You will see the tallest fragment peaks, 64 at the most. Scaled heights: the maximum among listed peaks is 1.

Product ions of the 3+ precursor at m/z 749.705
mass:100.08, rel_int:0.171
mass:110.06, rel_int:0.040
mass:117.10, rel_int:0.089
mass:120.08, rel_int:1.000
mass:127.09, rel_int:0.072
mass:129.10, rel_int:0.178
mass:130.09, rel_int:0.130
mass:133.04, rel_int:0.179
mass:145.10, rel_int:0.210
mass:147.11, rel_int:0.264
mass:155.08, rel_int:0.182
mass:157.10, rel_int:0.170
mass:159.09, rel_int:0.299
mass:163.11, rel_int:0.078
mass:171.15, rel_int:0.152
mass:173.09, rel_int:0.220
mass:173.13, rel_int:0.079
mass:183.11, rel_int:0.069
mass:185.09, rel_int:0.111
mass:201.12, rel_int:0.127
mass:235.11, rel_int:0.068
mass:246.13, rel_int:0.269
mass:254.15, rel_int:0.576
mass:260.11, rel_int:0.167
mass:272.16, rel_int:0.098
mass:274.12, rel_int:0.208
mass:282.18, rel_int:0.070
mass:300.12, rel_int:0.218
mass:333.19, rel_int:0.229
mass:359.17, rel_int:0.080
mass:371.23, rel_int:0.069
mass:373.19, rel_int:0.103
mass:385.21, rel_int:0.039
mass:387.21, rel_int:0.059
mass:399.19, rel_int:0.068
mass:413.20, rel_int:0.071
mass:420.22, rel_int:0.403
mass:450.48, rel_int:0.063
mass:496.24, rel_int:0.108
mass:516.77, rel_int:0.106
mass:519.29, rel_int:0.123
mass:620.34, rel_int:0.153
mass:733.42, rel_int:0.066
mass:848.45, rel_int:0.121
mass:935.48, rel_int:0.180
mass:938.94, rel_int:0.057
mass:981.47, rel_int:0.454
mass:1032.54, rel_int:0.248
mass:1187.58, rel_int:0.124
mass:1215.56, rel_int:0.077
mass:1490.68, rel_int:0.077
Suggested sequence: ATVVC[Carbamidomethyl]LISDFSPSDLTVSWK plus a sodium ion in place of a proton (+21.982 Da), site not determined (strong, 90%)
Precursor neutral mass: 2246.093 Da
Ion assignments: immonium F (120.08) | y1-H2O (129.10) | y1-NH3 (130.09) | immonium C(cam) (133.04) | a2 (145.10) | y1 (147.11) | b2-H2O (155.08) | SP-CO internal (157.10) | immonium W (159.09) | b2 (173.09) | TV-CO internal (173.13) | TV-H2O internal (183.11) | SP internal (185.09) | TV internal (201.12) | FS internal (235.11) | C[Carbamidomethyl]L-CO internal (246.13) | b3-H2O (254.15) | VC[Carbamidomethyl] internal (260.11) | b3 (272.16) | C[Carbamidomethyl]L internal (274.12) | PSD internal (300.12) | y2 (333.19) | VVC[Carbamidomethyl] internal (359.17) | b4 (371.23) | VC[Carbamidomethyl]L internal (373.19) | C[Carbamidomethyl]LI internal (387.21) | PSDL internal (413.20) | y3 (420.22) | y9^2 (516.77) | y4 (519.29) | y5 (620.34) | y6 (733.42) | y7 (848.45) | y8 (935.48) | y16^2 (938.94) | b9 (981.47) | y9 (1032.54) | a11 (1187.58) | b11 (1215.56) | y13 (1490.68)

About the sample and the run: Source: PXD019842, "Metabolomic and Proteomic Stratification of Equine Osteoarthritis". Origin (species): Equus caballus. Proteins were subjected to digestion with trypsin. Instrument: Q Exactive.